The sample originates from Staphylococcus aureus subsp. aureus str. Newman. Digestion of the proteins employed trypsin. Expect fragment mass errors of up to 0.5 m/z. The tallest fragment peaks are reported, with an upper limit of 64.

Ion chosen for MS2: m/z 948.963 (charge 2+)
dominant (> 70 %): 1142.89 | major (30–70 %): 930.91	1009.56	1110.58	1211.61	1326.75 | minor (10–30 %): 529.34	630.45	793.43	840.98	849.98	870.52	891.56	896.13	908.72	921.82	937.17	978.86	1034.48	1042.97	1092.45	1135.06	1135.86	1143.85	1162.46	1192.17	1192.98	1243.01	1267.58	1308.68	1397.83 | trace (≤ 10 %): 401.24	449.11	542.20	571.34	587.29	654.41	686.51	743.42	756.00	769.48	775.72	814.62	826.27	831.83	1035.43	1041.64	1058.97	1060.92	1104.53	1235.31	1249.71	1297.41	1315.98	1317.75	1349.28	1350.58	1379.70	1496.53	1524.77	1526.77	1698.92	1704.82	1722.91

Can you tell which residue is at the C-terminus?
Arginine (R)

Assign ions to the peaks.
| m/z | ion |
|---|---|
| 401.24 | y3 +LLR |
| 529.34 | y4 +Q |
| 630.45 | y5 +T |
| 793.43 | y6 +Y |
| 908.72 | y7 +D |
| 1009.56 | y8 +T |
| 1110.58 | y9 +T |
| 1211.61 | y10 +T |
| 1326.75 | y11 +D |
| 1397.83 | y12 +A |
| 1526.77 | y13 +E |
| 1698.92 | y15 +GD |
| 849.98 | y15(2+) |
| 571.34 | b6 |
| 686.51 | b7 +D |
| 1104.53 | b11 |
| 1267.58 | b12 +Y |
| 1496.53 | b14 +TQ |
| 1722.91 | b16 +LL |
| 891.56 | y7-NH3 |
| 1308.68 | y11-H2O |
| 1379.70 | y12-H2O |
| 840.98 | y15-H2O(2+) |
| 769.48 | b8-H2O |
| 870.52 | b9-H2O |
| 1249.71 | b12-H2O |
| 1350.58 | b13-H2O |
| 1704.82 | b16-H2O |

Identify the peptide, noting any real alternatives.
VVGDEADTTTDYTQLLR
Assignment confidence: 99%

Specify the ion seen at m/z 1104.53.
m/z 1104.53: b11, the first 11 residues (VVGDEADTTTD), charge 1+.

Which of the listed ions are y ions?
y3, y4, y5, y6, y7, y8, y9, y10, y11, y12, y13 and y15.

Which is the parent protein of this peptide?
Siderophore biosynthesis IucC family protein (sbnF, A0A0H3K632), residues 95 to 111.